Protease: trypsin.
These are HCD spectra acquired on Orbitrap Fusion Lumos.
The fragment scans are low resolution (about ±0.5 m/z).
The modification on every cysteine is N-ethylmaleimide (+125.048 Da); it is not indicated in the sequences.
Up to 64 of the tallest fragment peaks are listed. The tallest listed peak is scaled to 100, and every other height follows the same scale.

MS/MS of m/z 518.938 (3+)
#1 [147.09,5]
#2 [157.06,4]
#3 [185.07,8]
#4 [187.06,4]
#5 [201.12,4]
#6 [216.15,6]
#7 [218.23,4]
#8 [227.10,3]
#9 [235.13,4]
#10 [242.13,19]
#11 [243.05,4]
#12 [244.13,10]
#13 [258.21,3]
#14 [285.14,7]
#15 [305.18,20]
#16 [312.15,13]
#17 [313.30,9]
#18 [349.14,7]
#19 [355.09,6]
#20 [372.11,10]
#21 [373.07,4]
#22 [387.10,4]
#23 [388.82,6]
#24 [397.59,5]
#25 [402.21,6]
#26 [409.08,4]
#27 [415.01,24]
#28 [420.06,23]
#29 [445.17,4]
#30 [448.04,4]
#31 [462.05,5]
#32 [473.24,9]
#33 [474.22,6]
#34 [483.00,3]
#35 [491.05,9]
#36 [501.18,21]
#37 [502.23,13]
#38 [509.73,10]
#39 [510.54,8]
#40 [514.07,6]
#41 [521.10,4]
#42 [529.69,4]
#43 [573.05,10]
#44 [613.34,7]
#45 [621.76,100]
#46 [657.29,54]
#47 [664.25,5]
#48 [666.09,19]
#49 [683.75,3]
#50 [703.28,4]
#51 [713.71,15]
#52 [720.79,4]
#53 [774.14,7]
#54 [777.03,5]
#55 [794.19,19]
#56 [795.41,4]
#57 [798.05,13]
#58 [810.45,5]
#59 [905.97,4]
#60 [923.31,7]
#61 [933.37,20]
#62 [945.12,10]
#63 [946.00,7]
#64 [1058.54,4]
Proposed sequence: GAIAPSIFGNISDHR (confident)
Modified residues: none | Elemental formula: C68H107N21O21 | Explained intensity: 39% | Precursor neutral mass: 1553.792 Da | Stretches of unproven order: G1-A2, F8-I11, S12-D13, H14-R15
Marked peaks:
#1 [147.09,5] unassigned
#2 [157.06,4] unassigned
#3 [185.07,8] unassigned
#4 [187.06,4] unassigned
#5 [201.12,4] unassigned
#6 [216.15,6] unassigned
#7 [218.23,4] unassigned
#8 [227.10,3] unassigned
#9 [235.13,4] unassigned
#10 [242.13,19] b3
#11 [243.05,4] unassigned
#12 [244.13,10] unassigned
#13 [258.21,3] unassigned
#14 [285.14,7] unassigned
#15 [305.18,20] unassigned
#16 [312.15,13] y2
#17 [313.30,9] unassigned
#18 [349.14,7] unassigned
#19 [355.09,6] unassigned
#20 [372.11,10] unassigned
#21 [373.07,4] unassigned
#22 [387.10,4] unassigned
#23 [388.82,6] unassigned
#24 [397.59,5] unassigned
#25 [402.21,6] unassigned
#26 [409.08,4] unassigned
#27 [415.01,24] y11^3
#28 [420.06,23] unassigned
#29 [445.17,4] unassigned
#30 [448.04,4] unassigned
#31 [462.05,5] unassigned
#32 [473.24,9] y8^2
#33 [474.22,6] unassigned
#34 [483.00,3] unassigned
#35 [491.05,9] unassigned
#36 [501.18,21] unassigned
#37 [502.23,13] unassigned
#38 [509.73,10] unassigned
#39 [510.54,8] unassigned
#40 [514.07,6] y4
#41 [521.10,4] unassigned
#42 [529.69,4] y9^2
#43 [573.05,10] y10^2
#44 [613.34,7] unassigned
#45 [621.76,100] y11^2
#46 [657.29,54] y12^2
#47 [664.25,5] unassigned
#48 [666.09,19] unassigned
#49 [683.75,3] unassigned
#50 [703.28,4] unassigned
#51 [713.71,15] y13^2
#52 [720.79,4] unassigned
#53 [774.14,7] unassigned
#54 [777.03,5] unassigned
#55 [794.19,19] unassigned
#56 [795.41,4] unassigned
#57 [798.05,13] unassigned
#58 [810.45,5] unassigned
#59 [905.97,4] unassigned
#60 [923.31,7] unassigned
#61 [933.37,20] unassigned
#62 [945.12,10] unassigned
#63 [946.00,7] unassigned
#64 [1058.54,4] y9